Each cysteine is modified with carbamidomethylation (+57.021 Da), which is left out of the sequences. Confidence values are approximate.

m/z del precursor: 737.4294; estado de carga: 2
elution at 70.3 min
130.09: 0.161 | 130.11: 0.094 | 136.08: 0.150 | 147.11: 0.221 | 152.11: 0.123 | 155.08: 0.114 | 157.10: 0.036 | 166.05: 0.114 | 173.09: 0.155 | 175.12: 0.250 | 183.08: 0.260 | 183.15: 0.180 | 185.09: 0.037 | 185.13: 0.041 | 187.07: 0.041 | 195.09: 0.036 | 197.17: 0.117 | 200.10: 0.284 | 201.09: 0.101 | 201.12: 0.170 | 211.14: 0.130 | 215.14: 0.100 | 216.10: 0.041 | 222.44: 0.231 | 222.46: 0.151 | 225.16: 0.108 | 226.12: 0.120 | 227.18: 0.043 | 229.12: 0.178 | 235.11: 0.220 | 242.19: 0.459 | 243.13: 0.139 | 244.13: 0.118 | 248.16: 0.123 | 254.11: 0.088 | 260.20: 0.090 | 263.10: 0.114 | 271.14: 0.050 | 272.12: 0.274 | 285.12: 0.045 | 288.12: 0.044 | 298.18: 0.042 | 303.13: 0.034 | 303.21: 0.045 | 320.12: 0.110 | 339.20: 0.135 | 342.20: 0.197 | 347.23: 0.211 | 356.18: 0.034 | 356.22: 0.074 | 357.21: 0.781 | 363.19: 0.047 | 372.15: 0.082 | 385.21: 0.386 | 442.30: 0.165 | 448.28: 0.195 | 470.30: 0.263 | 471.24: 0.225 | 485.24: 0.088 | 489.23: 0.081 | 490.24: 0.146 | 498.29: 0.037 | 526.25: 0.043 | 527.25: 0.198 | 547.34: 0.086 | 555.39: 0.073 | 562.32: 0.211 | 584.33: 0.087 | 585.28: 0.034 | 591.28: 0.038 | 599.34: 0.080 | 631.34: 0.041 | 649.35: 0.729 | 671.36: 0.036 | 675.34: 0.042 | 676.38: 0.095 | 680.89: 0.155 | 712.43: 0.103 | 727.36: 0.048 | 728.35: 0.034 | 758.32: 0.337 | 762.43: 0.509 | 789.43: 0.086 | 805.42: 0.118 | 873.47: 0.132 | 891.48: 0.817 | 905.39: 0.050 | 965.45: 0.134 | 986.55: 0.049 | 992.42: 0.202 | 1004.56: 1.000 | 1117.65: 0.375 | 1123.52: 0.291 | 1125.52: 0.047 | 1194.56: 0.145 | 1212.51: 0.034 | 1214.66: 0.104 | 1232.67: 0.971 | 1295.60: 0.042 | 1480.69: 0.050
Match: LKDILEISNTSLK, probability 0.99
Elemental formula: C65H116N16O22
Calculated mass: 1472.8450 Da
Backbone bonds with an ion: 12 of 12
Source protein: Phosphotransferase (KK1_023826, A0A151TKA3)
Species: Cajanus cajan
Precursor neutral mass: 1472.844 Da
Residues whose order the peaks leave open: none
Peaks accounted for:
y1+ +K	147.11
y2+ +L	260.20
y3+ +S	347.23
y4+ +T	448.28
y5+ +N	562.32
y6+ +S	649.35
y7+ +I	762.43
y8+ +E	891.48
y9+ +L	1004.56
y10+ +I	1117.65
y11+ +D	1232.67
y12++ +K	680.89
b2+ +LK	242.19
b3+ +D	357.21
b4+ +I	470.30
b6+ +LE	712.43
b11+	1214.66
y1-NH3+	130.09
y6-H2O+	631.34
y8-H2O+	873.47
y9-H2O+	986.55
b2-NH3+	225.16
b3-H2O+	339.20
a4+	442.30
internal IS	201.12
internal LE-CO	215.14
internal NT	216.10
internal IL	227.18
internal DI	229.12
internal LE	243.13
internal KD	244.13
internal SNT-H2O	285.12
internal SNT	303.13
internal DIL	342.20
internal ILE	356.22
internal DILE	471.24
Apparently also in the isolation window: DFGYSFPCDGPGR [z=2] - y1+ 175.12, b2+ 263.10, b3+ 320.12, y7+ 758.32, y8+ 905.39, y9+ 992.42, y11+ 1212.51

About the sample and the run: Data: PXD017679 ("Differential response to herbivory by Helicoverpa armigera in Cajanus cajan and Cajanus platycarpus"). Sample origin: Cajanus cajan. Recorded for this sample: material: leaf. Proteins were digested with trypsin. The instrument in this experiment was Q Exactive HF.